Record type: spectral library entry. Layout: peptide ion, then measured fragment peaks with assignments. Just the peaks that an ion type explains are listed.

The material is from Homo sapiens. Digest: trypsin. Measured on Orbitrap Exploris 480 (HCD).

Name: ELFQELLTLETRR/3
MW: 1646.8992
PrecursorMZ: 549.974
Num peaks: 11
120.0808 999 imm. F
175.1186 218 y1
215.1389 321 a2
243.1336 118 b2
388.2244 52 y6^2+
444.7670 118 y7^2+
501.3096 199 y8^2+
565.8299 400 y9^2+
621.3455 351 y10-NH3^2+
629.8571 333 y10^2+
703.3944 590 y11^2+
Confidence in the match: near certain, 99%

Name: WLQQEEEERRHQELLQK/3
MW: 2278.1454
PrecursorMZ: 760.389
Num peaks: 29
129.1022 628 y1-H2O
130.0860 325 y1-NH3
147.1131 403 y1
159.0917 887 imm. W
257.1609 138 y2-H2O
258.1440 237 y2-NH3
272.1758 833 a2
275.1706 95 y2
300.1710 153 b2
604.3524 123 y9^2+
754.7073 383 prec-NH3^3+
797.9109 106 y12^2+
862.4436 166 y13^2+
889.9136 139 b13^2+
890.4127 203 b13^2+ iso1
917.4552 257 y14-H2O^2+
917.9501 410 y14-NH3^2+
926.4667 361 y14^2+
926.9687 448 y14^2+ iso1
946.4537 214 b14^2+
981.4953 380 y15-H2O^2+
981.9903 758 y15-NH3^2+
990.4994 999 y15^2+
994.4861 139 b15-NH3^2+
1002.9922 343 b15^2+
1038.5433 180 y16-NH3^2+
1047.0439 647 y16^2+
1058.5217 107 b16-NH3^2+
1067.0339 364 b16^2+
Confidence in the match: near certain, 99%

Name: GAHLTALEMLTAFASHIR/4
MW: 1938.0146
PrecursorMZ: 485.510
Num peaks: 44
120.0809 826 imm. F
145.0974 419 internal TA-CO
173.0923 259 internal TA
175.1193 206 y1
187.1442 158 internal LT-CO
191.1181 199 internal AF-CO
197.1282 150 internal LT-H2O
215.1387 142 internal LT
217.1370 400 internal ML-CO
219.1124 130 internal AF
233.0961 127 internal EM-CO
245.1326 137 internal ML
248.1148 81 b3-H2O
251.1508 100 internal HL
256.6518 63 y4^2+
261.0913 127 internal EM
266.1255 358 b3
288.2031 277 y2
292.1696 105 y5^2+
320.1603 71 internal TAF
351.2128 67 a4
365.7033 373 y6^2+
379.2094 204 b4
401.2218 202 y7^2+
425.2635 124 y3
451.7461 296 y8^2+
462.2488 113 b5-H2O
480.2563 161 b5
499.2827 67 y9-H2O^2+
508.2892 125 y9^2+
512.2940 499 y4
523.2966 108 a6
533.2821 383 b6-H2O
551.2933 606 b6
583.3304 900 y5
636.3817 73 a7
664.3780 352 b7
713.3793 60 y6-NH3
730.3992 999 y6
793.4200 379 b8
801.4360 642 y7
902.4835 588 y8
924.4651 98 b9
1015.5765 77 y9
Confidence in the match: near certain, 99%